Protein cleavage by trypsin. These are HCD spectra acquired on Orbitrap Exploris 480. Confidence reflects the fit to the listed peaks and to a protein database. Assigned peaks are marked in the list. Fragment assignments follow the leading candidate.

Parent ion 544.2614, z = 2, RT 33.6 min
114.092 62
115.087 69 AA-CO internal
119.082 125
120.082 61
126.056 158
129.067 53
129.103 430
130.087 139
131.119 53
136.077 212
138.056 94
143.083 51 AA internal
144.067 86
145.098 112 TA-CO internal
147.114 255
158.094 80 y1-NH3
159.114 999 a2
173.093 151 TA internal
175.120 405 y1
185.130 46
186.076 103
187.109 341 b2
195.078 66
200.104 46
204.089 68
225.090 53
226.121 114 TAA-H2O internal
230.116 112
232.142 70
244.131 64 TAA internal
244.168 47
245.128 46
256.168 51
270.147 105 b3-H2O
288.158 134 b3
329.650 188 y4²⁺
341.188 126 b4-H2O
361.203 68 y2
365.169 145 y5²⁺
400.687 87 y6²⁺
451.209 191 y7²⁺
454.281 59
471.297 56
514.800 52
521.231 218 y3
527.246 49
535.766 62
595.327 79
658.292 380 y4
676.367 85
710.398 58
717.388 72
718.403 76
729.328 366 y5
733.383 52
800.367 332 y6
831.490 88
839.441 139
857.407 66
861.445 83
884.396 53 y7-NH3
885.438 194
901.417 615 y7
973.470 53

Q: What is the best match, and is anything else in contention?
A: SVTAAHC[Carbamidomethyl]WR, probability 99%

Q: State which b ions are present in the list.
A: b2 and b3.

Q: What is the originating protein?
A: Peptidase S1 domain-containing protein (A0A8R2R116), residues 181 to 189; it is shared, with other genes numbering 11.

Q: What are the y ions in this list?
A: y1, y2, y3, y4, y5, y6 and y7.

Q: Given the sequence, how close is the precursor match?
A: m/z calculated: 544.2587. Resulting error: +4.9 ppm.